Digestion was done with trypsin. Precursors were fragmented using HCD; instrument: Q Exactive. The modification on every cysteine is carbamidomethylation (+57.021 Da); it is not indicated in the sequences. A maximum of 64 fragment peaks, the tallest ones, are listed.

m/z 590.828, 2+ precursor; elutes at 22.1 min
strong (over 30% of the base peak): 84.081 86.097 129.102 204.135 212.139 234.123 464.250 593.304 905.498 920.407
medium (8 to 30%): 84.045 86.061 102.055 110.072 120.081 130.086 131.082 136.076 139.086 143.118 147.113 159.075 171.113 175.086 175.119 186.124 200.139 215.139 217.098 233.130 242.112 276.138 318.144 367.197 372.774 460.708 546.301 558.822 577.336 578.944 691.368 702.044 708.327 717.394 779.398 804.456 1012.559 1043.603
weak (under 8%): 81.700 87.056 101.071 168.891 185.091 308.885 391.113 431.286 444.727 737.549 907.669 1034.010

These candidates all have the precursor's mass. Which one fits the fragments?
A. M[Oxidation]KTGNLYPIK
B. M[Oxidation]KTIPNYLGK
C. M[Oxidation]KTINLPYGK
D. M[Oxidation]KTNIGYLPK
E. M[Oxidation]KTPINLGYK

The answer is C.

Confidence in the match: 0.99
What each peak is: 84.081 -> immonium K-NH3 | 86.097 -> immonium L/I | 87.056 -> immonium N | 129.102 -> y1-H2O+ | 130.086 -> y1-NH3+ | 136.076 -> immonium Y | 147.113 -> y1+ | 186.124 -> y2-H2O+ | 204.135 -> y2+ | 212.139 -> b2-CH4SO+ | 276.138 -> b2+ | 318.144 -> internal PYG | 367.197 -> y3+ | 464.250 -> y4+ | 558.822 -> precursor-CH4SO++ | 577.336 -> y5+ | 691.368 -> y6+ | 717.394 -> b6+ | 804.456 -> y7+ | 905.498 -> y8+